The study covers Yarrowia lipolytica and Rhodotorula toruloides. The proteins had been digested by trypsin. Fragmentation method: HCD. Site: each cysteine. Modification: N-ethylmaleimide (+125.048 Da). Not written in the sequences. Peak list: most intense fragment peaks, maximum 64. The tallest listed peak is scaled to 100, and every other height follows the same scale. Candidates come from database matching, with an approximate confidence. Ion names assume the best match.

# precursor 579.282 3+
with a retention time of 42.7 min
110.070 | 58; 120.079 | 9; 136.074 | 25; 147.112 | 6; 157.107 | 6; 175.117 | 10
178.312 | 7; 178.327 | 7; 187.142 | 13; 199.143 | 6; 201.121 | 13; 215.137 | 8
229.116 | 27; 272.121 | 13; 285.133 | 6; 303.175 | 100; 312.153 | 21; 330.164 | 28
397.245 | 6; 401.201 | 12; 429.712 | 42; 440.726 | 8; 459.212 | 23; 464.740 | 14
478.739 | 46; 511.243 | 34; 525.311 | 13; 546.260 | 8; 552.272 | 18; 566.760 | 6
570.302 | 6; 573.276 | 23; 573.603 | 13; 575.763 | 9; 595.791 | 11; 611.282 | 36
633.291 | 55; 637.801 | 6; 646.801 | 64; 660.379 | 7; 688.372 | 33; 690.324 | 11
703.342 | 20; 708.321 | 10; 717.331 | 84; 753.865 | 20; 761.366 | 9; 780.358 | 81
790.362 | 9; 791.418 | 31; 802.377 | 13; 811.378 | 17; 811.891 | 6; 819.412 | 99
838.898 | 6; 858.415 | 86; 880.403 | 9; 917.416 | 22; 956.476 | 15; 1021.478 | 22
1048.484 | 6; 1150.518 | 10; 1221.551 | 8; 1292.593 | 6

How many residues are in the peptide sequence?
A total of 14 residues.

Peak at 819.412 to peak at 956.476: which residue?
The observed gap, 137.064, agrees with the residue mass of histidine (H), 137.059.

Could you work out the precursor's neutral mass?
1734.824 Da, found by subtracting 1.00728 from the m/z and multiplying the difference by 3.

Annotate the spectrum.
175.117: y1
303.175: y2
546.260: y4
633.291: y5
780.358: y6
917.416: y7
459.212: y7++
790.362: y13++
525.311: b5
688.372: b6
819.412: b7
956.476: b8
478.739: b8++
552.272: b9++
595.791: b10++
717.331: b12++
157.107: y1-H2O
401.201: b7-H2O++
708.321: b12-H2O++
660.379: a6
791.418: a7
573.276: parent-H2O+++
573.603: parent-NH3+++
201.121: internal LS
285.133: internal HF
110.070: imm H
120.079: imm F
136.074: imm Y

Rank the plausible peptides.
RPLSAYMHFSQDQR - 0.99

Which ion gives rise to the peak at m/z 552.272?
The ion b9++ accounts for m/z 552.272: the first 9 residues (RPLSAYMHF), charge 2+.

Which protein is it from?
BY PROTMAP: gi|342319487|gb|EGU11435.1| Non-histone chromosomal protein [Rhodotorula glutinis ATCC 204091] (FGENESH: predicted gene_13.121, A0A0K3CPQ1, Rhodotorula toruloides), residues 27 to 40; number of other genes with the same peptide: 3.